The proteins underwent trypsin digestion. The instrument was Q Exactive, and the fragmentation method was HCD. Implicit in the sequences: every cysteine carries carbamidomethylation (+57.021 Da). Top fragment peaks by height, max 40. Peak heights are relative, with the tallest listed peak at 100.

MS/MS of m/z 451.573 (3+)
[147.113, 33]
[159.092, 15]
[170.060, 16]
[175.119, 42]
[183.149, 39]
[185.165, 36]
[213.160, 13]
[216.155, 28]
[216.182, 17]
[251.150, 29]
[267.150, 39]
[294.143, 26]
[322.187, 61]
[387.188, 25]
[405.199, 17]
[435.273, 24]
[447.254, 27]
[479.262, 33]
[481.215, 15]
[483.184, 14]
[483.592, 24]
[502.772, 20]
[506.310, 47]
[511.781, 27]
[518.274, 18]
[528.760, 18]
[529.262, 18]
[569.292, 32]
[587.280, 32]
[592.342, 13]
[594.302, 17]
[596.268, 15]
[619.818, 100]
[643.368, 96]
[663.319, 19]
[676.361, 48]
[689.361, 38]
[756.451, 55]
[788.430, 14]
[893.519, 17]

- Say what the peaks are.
  y(1)	147.113
b(2)	251.150
y(3)-18	387.188
y(3)	405.199
b(4)	479.262
b(5)	592.342
b(6)-17	689.361

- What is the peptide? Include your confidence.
  LHIDINELEEK
Posterior probability: 99%
Not ruled out: none found

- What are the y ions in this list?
  y1 and y3.

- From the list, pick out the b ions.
  b2, b4 and b5.

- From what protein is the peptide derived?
  TATA element modulatory factor 1 (TMF1, F1MUW6), residues 644 to 654.

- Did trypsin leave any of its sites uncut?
  None.